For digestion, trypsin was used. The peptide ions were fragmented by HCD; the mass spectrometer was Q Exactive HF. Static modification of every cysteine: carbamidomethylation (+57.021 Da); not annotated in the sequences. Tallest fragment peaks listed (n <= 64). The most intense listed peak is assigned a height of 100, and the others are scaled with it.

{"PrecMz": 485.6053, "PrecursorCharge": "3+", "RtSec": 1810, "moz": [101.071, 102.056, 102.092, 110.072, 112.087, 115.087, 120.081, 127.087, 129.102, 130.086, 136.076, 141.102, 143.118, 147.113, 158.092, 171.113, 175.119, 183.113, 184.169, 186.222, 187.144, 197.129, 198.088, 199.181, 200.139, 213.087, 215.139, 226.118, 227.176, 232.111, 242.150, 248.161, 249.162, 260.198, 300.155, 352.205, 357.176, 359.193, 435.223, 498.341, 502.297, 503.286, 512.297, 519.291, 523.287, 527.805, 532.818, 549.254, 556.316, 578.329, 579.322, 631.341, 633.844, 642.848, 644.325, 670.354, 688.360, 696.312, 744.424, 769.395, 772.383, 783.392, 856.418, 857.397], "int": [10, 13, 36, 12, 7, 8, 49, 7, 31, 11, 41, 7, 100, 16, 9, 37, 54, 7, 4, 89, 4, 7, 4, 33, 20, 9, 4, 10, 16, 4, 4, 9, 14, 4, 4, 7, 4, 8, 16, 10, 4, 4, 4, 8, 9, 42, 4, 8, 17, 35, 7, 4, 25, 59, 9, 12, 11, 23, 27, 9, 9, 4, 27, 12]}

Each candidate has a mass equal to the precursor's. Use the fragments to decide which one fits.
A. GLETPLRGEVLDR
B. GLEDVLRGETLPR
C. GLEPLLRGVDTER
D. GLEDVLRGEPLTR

Answer A: GLETPLRGEVLDR.

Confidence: very high, 99%
Labelled peaks: 175.119 = y1; 502.297 = y4; 631.341 = y5; 688.360 = y6; 527.805 = y9++; 578.329 = y10++; 642.848 = y11++; 171.113 = b2; 300.155 = b3; 158.092 = y1-NH3; 670.354 = y6-H2O; 519.291 = y9-NH3++; 633.844 = y11-H2O++; 143.118 = a2; 102.056 = Imm-E; 112.087 = Imm-R-NH3